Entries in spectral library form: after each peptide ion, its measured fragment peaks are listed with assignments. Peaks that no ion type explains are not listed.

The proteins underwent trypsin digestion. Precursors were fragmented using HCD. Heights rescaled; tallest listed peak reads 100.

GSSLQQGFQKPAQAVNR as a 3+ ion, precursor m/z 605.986
127.0494=3[b2-H2O]  145.0606=5[b2]
158.0916=4[y1-NH3]  175.1190=13[y1]
214.0819=26[b3-H2O]  232.0930=5[b3]
271.1403=2[internal-AQA]  272.1350=5[y2-NH3]
289.1608=5[y2]  297.1552=11[internal-PAQ]
299.1703=6[internal-QAV]  317.1831=2[a4]
327.1666=4[b4-H2O]  333.1551=11[internal-QGF]
345.1763=1[b4]  368.1925=10[internal-PAQA]
388.2309=3[y3]  459.2661=13[y4]
461.2138=3[internal-QQGF]  467.2639=3[internal-PAQAV]
570.3031=2[y5-NH3]  587.3252=8[y5]
658.3641=10[y6]  738.3955=8[y7-NH3]
755.4147=100[y7]  883.5069=15[y8]
1215.6577=5[y11]
Certainty: 0.99

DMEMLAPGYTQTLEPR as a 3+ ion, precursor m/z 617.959
136.0751=44[Imm-Y]  175.1184=21[y1]
219.0792=71[a2]  226.1172=4[internal-APG]
247.0737=36[b2]  255.1447=15[y2-NH3]
272.1708=100[y2]  318.1434=11[internal-PGY]
356.1621=9[internal-EML-H2O]  363.1982=4[y6-H2O 2+]
374.1744=8[internal-EML]  376.1157=40[b3]
383.2005=4[y3-H2O]  507.1562=12[b4]
514.3003=20[y4]  572.2911=17[y10-H2O 2+]
581.2968=14[y10 2+]  615.3456=39[y5]
726.3826=10[y6-NH3]  743.4030=29[y6]
826.4417=4[y7-H2O]  844.4471=35[y7]
1007.5147=10[y8]  1046.5243=9[y9-H2O]
1064.5275=18[y9]  1143.5751=4[y10-H2O]
1144.5867=4[y10-H2O 13C]  1161.5853=25[y10]
Certainty: 0.99

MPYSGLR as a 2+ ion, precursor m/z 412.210
70.0655=83[Imm-P]  86.0966=28[Imm-L/I]
104.0529=100[Imm-M]  112.0868=2[Imm-R-NH3]
136.0754=14[Imm-Y]  143.1178=1[internal-GL-CO]
158.0916=4[y1-NH3]  171.1123=2[internal-GL]
175.1185=18[y1]  201.1052=5[a2]
229.0989=2[b2]  233.1276=25[internal-PY-CO]
258.1436=2[internal-SGL]  261.1225=6[internal-PY]
271.1750=2[y2-NH3]  308.1232=2[internal-YSG]
328.1992=2[y3-NH3]  337.6828=3[y6-H2O 2+]
345.2236=5[y3]  346.6886=17[y6 2+]
348.1536=2[internal-PYS]  392.1626=2[b3]
405.1748=1[internal-PYSG]  415.2281=4[y4-NH3]
432.2548=38[y4]  577.3082=3[y5-H2O]
578.2902=3[y5-NH3]  595.3178=40[y5]
674.3583=1[y6-H2O]  675.3467=2[y6-NH3]
692.3699=27[y6]
Certainty: 0.99

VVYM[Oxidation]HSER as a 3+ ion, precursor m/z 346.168
72.0813=100[Imm-V]  110.0714=14[Imm-H]
136.0756=32[Imm-Y]  171.1489=20[a2]
175.1191=18[y1]  225.0978=2[internal-HS]
235.1443=10[internal-VY-CO]  263.1393=3[internal-VY]
264.6296=18[y4 2+]  306.1482=9[y5-CH4SO 2+]
338.1470=7[y5 2+]  387.6766=12[y6-CH4SO 2+]
391.1930=12[y3]  419.6786=3[y6 2+]
528.2531=22[y4]  611.2856=12[y5-CH4SO]
774.3558=3[y6-CH4SO]
Certainty: 0.99